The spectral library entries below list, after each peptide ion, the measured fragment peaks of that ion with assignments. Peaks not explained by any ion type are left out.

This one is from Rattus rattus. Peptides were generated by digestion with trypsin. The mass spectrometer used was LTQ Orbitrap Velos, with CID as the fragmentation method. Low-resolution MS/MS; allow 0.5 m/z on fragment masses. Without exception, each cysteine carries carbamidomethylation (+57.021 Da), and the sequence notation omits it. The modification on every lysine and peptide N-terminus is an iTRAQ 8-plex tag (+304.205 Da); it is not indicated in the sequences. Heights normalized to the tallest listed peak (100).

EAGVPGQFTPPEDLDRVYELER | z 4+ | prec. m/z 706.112
mz:544.59, abundance:8, id:y13^3
mz:545.99, abundance:11, id:b8^2
mz:562.39, abundance:9, id:b3
mz:563.38, abundance:1, id:b3+i
mz:578.25, abundance:3, id:y14^3
mz:633.40, abundance:3, id:a4
mz:661.47, abundance:79, id:b4
mz:662.45, abundance:21, id:b4+i
mz:715.46, abundance:19, id:y18-H2O^3 or y18-NH3^3
mz:721.48, abundance:100, id:y18^3
mz:816.19, abundance:54, id:y13^2
mz:866.74, abundance:23, id:y14^2
mz:940.32, abundance:18, id:y15^2
mz:943.59, abundance:7, id:b7
mz:944.54, abundance:2, id:b7+i
mz:1032.86, abundance:3, id:y17^2
mz:1072.32, abundance:4, id:y18-H2O^2
mz:1081.40, abundance:9, id:y18^2
Confidence in the match: 99%